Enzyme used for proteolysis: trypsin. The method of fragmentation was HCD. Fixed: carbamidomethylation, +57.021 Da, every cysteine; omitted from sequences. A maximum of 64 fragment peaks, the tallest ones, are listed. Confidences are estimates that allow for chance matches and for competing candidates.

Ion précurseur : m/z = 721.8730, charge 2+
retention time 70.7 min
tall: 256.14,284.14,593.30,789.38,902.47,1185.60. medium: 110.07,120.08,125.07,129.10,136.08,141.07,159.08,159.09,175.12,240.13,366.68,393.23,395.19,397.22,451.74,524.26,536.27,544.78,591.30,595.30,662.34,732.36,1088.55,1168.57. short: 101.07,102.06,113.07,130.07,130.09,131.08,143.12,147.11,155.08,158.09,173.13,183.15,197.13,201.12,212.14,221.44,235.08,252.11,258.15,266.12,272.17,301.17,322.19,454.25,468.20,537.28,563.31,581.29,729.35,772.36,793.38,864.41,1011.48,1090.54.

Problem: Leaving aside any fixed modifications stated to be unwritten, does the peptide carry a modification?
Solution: No, none.

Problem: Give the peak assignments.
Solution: 175.12 = y1 | 322.19 = y2 | 393.23 = y3 | 524.26 = y4 | 595.30 = y5 | 732.36 = y6 | 366.68 = y6(2+) | 789.38 = y7 | 395.19 = y7(2+) | 902.47 = y8 | 451.74 = y8(2+) | 1088.55 = y9 | 544.78 = y9(2+) | 1185.60 = y10 | 593.30 = y10(2+) | 159.08 = b2 | 258.15 = b3 | 158.09 = y1-NH3 | 772.36 = y7-NH3 | 536.27 = y9-NH3(2+) | 1168.57 = y10-NH3 | 141.07 = b2-H2O | 240.13 = b3-H2O | 131.08 = a2 | 173.13 = internal-TV-CO | 197.13 = internal-VP | 201.12 = internal-TV | 256.14 = internal-PW-CO | 266.12 = internal-GHA | 284.14 = internal-PW | 397.22 = internal-PWL | 454.25 = internal-PWLG | 591.30 = internal-PWLGH | 662.34 = internal-PWLGHA | 110.07 = imm H | 120.08 = imm F | 159.09 = imm W

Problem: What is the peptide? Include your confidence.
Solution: GTVPWLGHAMAFR
Posterior probability: 99%

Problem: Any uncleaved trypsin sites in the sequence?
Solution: No missed sites.

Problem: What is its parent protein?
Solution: 7-alpha-hydroxycholest-4-en-3-one 12-alpha-hydroxylase (CYP8B1, Q9UNU6), residues 38 to 50.

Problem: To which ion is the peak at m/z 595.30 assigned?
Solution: Ion y5 is the peak at m/z 595.30: the last 5 residues (AMAFR), charge 1+.